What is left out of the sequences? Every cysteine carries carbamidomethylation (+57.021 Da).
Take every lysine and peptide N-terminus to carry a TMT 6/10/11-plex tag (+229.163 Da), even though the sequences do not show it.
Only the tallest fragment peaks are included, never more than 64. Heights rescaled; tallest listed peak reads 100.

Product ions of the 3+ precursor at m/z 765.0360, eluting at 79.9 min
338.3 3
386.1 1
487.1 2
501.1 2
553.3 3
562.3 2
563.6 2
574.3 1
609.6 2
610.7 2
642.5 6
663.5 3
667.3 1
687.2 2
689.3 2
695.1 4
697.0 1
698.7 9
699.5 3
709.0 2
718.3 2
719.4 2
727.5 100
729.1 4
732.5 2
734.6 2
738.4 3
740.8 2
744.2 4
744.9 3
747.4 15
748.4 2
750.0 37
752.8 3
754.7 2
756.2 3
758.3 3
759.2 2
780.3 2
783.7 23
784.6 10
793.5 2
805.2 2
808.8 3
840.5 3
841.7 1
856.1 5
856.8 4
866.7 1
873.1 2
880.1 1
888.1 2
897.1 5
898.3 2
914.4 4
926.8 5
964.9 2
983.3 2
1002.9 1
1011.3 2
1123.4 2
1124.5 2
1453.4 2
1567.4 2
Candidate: WASLADSYSDAGLPEDGPGR (firm, 99%)
Modifications: only the fixed ones; Formula: C97[13C]4H150N25[15N]O35; Monoisotopic mass: 2292.0861 Da; Explained intensity: 46%; Backbone bonds with an ion: 8 of 19; Source protein: Centrosomal protein of 170 kDa protein B (Cep170b, Q80U49); Residues: 663-682; Species: Mus musculus; Precursor neutral mass: 2292.086 Da; Residues the ladder does not order: W1-L4, D6-Y8, S9-D10, P14-E15, D16-R20
Ion assignments:
338.3 3 ?
386.1 1 ?
487.1 2 ?
501.1 2 y_5
553.3 3 ?
562.3 2 ?
563.6 2 ?
574.3 1 ?
609.6 2 ?
610.7 2 ?
642.5 6 ?
663.5 3 b_10^2
667.3 1 ?
687.2 2 b_4
689.3 2 ?
695.1 4 ?
697.0 1 ?
698.7 9 b_11^2
699.5 3 ?
709.0 2 ?
718.3 2 b_12-H2O^2
719.4 2 ?
727.5 100 b_12^2 or y_7
729.1 4 ?
732.5 2 ?
734.6 2 ?
738.4 3 ?
740.8 2 ?
744.2 4 ?
744.9 3 ?
747.4 15 ?
748.4 2 ?
750.0 37 ?
752.8 3 ?
754.7 2 ?
756.2 3 ?
758.3 3 b_5
759.2 2 b_5 isotope
780.3 2 ?
783.7 23 b_13^2
784.6 10 ?
793.5 2 ?
805.2 2 ?
808.8 3 ?
840.5 3 y_8
841.7 1 ?
856.1 5 ?
856.8 4 ?
866.7 1 ?
873.1 2 ?
880.1 1 ?
888.1 2 ?
897.1 5 ?
898.3 2 ?
914.4 4 ?
926.8 5 ?
964.9 2 ?
983.3 2 ?
1002.9 1 ?
1011.3 2 ?
1123.4 2 b_8
1124.5 2 b_8 isotope
1453.4 2 ?
1567.4 2 ?

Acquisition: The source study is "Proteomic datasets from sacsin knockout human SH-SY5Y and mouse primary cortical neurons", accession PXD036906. Sampled organism(s): Mus musculus. Proteolysis was carried out with trypsin. Fragmentation was carried out by CID. Low-resolution MS/MS; allow 0.5 m/z on fragment masses.